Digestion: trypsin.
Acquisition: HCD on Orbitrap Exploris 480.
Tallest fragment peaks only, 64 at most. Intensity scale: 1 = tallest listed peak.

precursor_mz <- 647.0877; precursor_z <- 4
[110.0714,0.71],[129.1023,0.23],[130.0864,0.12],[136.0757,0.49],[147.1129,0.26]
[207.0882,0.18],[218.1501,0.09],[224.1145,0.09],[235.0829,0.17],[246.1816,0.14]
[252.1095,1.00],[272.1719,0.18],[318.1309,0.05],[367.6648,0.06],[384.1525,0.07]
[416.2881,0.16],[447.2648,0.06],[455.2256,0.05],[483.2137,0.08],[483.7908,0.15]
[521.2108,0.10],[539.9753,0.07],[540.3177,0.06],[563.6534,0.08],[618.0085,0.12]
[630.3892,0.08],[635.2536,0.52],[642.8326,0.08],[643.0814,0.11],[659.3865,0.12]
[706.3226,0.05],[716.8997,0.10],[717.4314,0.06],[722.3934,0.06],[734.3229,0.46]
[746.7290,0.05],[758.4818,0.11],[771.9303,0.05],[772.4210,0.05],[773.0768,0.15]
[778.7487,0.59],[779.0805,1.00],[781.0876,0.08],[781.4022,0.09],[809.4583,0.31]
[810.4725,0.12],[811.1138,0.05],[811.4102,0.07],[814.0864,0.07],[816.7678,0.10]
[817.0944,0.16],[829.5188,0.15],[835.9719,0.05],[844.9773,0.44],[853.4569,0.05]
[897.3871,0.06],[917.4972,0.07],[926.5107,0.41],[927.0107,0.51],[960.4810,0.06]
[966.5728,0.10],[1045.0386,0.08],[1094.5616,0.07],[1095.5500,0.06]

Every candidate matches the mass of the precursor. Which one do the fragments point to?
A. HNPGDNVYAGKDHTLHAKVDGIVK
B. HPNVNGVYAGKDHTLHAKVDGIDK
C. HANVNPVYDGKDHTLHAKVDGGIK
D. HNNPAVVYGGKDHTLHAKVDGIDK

Answer: A (HNPGDNVYAGKDHTLHAKVDGIVK).

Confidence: very strong
Labelled peaks:
- 110.07: Imm-H
- 129.10: y1-H2O
- 130.09: y1-NH3
- 136.08: Imm-Y
- 147.11: y1
- 224.11: a2
- 235.08: b2-NH3
- 246.18: y2
- 252.11: b2
- 318.13: b6(2+)
- 367.66: b7(2+)
- 384.15: NPGD internal
- 416.29: y4
- 483.79: y9(2+)
- 521.21: b5
- 539.98: y15(3+)
- 563.65: y16(3+)
- 618.01: y17(3+)
- 630.39: y6
- 635.25: b6
- 642.83: parent-NH3(4+)
- 643.08: parent-NH3(4+) M+1
- 659.39: y12(2+)
- 716.90: y13(2+)
- 734.32: b7
- 758.48: y7
- 778.75: y22(3+)
- 779.08: y22(3+) M+1
- 809.46: y15(2+)
- 816.77: y23(3+)
- 829.52: y8
- 835.97: y16-H2O(2+)
- 844.98: y16(2+)
- 897.39: b8
- 917.50: y17-H2O(2+)
- 926.51: y17(2+)
- 927.01: y17(2+) M+1
- 966.57: y9